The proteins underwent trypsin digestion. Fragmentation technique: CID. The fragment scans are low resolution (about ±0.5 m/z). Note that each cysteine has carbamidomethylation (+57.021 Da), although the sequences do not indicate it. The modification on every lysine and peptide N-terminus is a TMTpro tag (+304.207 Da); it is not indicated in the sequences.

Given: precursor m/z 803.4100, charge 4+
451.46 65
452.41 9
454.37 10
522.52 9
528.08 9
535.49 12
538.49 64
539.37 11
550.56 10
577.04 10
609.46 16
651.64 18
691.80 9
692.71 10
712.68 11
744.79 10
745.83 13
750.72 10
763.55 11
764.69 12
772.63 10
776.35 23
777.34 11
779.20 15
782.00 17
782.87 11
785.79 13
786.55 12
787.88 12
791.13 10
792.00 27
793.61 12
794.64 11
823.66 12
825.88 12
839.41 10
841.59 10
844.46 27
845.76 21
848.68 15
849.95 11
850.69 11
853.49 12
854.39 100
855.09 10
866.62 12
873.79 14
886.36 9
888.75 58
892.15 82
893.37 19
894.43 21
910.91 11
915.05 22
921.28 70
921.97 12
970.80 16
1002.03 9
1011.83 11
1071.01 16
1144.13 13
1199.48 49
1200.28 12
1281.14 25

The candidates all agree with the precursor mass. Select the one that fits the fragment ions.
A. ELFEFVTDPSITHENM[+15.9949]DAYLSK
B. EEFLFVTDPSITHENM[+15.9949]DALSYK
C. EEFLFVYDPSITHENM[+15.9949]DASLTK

Option A: ELFEFVTDPSITHENM[+15.9949]DAYLSK. The matched b and y ions number 11 for A, 7 for B and 5 for C.

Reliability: 99%
Peak identities: y1 (451.46), y2 (538.49), y3 (651.64), y10(2+) (764.69), y13(2+) (915.05), b4 (823.66), b5 (970.80), b11(2+) (792.00), b18(2+) (1199.48), y1 M+1 (452.41), y2 M+1 (539.37)